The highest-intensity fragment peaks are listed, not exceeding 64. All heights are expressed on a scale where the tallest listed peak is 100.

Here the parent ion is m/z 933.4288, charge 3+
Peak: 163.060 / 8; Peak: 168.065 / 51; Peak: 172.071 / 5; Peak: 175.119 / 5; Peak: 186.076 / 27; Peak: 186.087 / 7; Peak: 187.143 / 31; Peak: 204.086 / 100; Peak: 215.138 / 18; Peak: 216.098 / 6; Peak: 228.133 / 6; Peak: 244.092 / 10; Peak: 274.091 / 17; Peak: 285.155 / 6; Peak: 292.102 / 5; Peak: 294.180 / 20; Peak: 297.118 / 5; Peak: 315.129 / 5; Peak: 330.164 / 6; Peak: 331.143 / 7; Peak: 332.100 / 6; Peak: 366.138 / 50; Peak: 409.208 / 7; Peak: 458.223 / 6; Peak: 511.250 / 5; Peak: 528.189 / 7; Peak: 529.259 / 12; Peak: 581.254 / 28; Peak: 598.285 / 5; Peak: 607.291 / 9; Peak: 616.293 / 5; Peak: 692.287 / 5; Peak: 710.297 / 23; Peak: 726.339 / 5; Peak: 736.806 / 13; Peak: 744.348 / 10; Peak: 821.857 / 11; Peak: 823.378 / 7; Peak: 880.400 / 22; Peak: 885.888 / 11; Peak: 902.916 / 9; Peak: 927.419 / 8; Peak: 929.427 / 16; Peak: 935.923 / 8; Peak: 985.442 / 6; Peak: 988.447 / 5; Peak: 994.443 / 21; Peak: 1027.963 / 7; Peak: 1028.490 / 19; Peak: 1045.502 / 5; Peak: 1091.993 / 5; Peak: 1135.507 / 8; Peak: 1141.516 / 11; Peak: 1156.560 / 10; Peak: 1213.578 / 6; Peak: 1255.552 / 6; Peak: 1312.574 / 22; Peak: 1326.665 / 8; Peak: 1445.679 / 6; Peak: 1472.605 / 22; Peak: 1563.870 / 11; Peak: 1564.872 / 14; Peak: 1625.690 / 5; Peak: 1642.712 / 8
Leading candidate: TLDQASQGQVQGLC[Carbamidomethyl]GNFNGLEGDDFK - 99%
PTMs: carbamidomethylation on C14 | Theoretical neutral mass: 2797.2613 Da | Explained intensity: 59% | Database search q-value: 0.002
Interpreted peaks: 172.071: internal-GN | 186.087: internal-QG | 187.143: a2 | 215.138: b2 | 216.098: internal-SQ | 228.133: internal-QV | 244.092: internal-DQ | 285.155: internal-GQV | 294.180: y2 | 315.129: internal-DQA | 330.164: b3 | 331.143: internal-GLC[Carbamidomethyl] | 332.100: internal-C[Carbamidomethyl]GN | 409.208: y3 | 458.223: b4 | 511.250: b5-H2O | 529.259: b5 | 581.254: y5 | 598.285: b6-H2O | 616.293: b6 | 692.287: y6-H2O | 710.297: y6 | 726.339: b7-H2O | 736.806: y13^2+ | 744.348: b7 | 821.857: y15^2+ | 823.378: y7 | 880.400: y8 | 885.888: y16^2+ | 927.419: prec-H2O^3+ | 929.427: b9 | 994.443: y9 | 1027.963: y19^2+ | 1028.490: b10 | 1091.993: y20^2+ | 1135.507: y21^2+ | 1141.516: y10 | 1156.560: b11 | 1213.578: b12 | 1255.552: y11 | 1312.574: y12 | 1326.665: b13 | 1472.605: y13 | 1625.690: y15-NH3 | 1642.712: y15

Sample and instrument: Proteins were proteolysed with trypsin. The method of fragmentation was HCD.